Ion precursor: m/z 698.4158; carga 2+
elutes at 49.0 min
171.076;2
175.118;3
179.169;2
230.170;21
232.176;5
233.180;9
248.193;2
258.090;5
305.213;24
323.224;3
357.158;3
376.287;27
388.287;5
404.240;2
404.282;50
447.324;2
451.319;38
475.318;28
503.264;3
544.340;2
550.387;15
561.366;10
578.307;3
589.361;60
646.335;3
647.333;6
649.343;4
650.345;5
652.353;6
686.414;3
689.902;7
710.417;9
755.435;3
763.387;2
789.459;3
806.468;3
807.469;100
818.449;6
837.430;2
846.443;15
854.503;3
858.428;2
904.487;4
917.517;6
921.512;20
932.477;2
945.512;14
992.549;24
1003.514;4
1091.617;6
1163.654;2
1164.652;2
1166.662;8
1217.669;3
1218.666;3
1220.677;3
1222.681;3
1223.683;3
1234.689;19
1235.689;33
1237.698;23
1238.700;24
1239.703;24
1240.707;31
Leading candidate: [TMTpro]-VANPC[Carbamidomethyl]VK[TMTpro] (confidence 0.99)
Molecular formula: C49[13C]14H108N12[15N]4O16S; Calculated monoisotopic mass: 1394.8201 Da; Bond coverage: 6 of 6; Order not fixed by the main ion series: none
Fragment ions:
171.076;2 ?
175.118;3 ?
179.169;2 ?
230.170;21 ?
232.176;5 ?
233.180;9 ?
248.193;2 ?
258.090;5 internal PC[Carbamidomethyl]
305.213;24 intact tag
323.224;3 ?
357.158;3 internal PC[Carbamidomethyl]V
376.287;27 a1
388.287;5 ?
404.240;2 y4²⁺
404.282;50 b1
447.324;2 a2
451.319;38 y1
475.318;28 b2
503.264;3 ?
544.340;2 ?
550.387;15 y2
561.366;10 a3
578.307;3 ?
589.361;60 b3
646.335;3 ?
647.333;6 ?
649.343;4 ?
650.345;5 ?
652.353;6 ?
686.414;3 b4
689.902;7 precursor-NH3²⁺
710.417;9 y3
755.435;3 ?
763.387;2 ?
789.459;3 y4-H2O
806.468;3 ?
807.469;100 y4
818.449;6 a5
837.430;2 ?
846.443;15 b5
854.503;3 ?
858.428;2 ?
904.487;4 y5-NH3
917.517;6 a6
921.512;20 y5
932.477;2 ?
945.512;14 b6
992.549;24 y6
1003.514;4 ?
1091.617;6 ?
1163.654;2 ?
1164.652;2 ?
1166.662;8 ?
1217.669;3 ?
1218.666;3 ?
1220.677;3 ?
1222.681;3 ?
1223.683;3 ?
1234.689;19 ?
1235.689;33 ?
1237.698;23 ?
1238.700;24 ?
1239.703;24 ?
1240.707;31 ?

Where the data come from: Origin (species): Homo sapiens. The enzyme used for digestion was trypsin. Spectra from Orbitrap Exploris 480, fragmentation method HCD.